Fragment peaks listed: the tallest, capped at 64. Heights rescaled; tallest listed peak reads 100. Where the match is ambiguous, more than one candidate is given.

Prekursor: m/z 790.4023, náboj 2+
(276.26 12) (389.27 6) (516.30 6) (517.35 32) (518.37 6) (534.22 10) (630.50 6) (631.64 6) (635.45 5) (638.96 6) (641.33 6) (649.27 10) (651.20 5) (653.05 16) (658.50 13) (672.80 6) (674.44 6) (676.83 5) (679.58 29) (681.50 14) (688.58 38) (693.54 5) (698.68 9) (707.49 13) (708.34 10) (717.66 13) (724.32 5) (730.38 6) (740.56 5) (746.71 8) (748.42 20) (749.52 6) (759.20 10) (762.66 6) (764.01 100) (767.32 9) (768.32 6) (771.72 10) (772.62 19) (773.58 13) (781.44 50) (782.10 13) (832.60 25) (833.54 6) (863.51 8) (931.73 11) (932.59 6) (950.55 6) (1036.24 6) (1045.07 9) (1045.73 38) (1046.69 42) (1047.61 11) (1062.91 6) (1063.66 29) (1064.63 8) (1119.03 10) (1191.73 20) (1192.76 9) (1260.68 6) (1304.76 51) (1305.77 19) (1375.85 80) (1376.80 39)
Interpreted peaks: 276.26 y2 +AW, 389.27 y3 +I, 517.35 y4 +K, 630.50 y5 +I, 717.66 y6 +S, 832.60 y7 +D, 931.73 y8 +V, 1046.69 y9 +D, 1260.68 y11 +DV, 681.50 y12++ +T, 649.27 b6, 748.42 b7 +V, 863.51 b8 +D, 950.55 b9 +S, 1063.66 b10 +I, 1191.73 b11 +K, 1304.76 b12 +I, 653.05 b12++, 1375.85 b13 +A, 688.58 b13++, 516.30 b5-H2O, 730.38 b7-H2O, 781.44 precursor-H2O++, 518.37 y4 isotope, 749.52 b7 isotope, 833.54 y7 isotope, 1047.61 y9 isotope, 1064.63 b10 isotope, 1192.76 b11 isotope, 1305.77 b12 isotope, 1376.80 b13 isotope
First choice: AFTDVDVDSIKIAW - 0.99
Modified residues: none
Elemental formula: C73H110N16O23
Backbone bonds with an ion: 11 of 13
Organism: Homo sapiens
Neutral mass: 1578.790 Da

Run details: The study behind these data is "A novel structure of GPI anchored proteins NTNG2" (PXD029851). The sample originates from Homo sapiens. The study examines which ethanolamine-phosphate on the GPI glycan (on the second or third mannose) bridges the GPI-anchored protein NTNG2. HA-tagged NTNG2 expressed in Expi293F cells was released by PI-PLC, purified, and its C-terminal GPI-linked peptide was characterised by LC-MS/MS. A single run is deposited. Proteolysis was carried out with chymotrypsin. The spectra were recorded on LTQ Orbitrap Velos. Fragment m/z values are accurate only to about 0.5.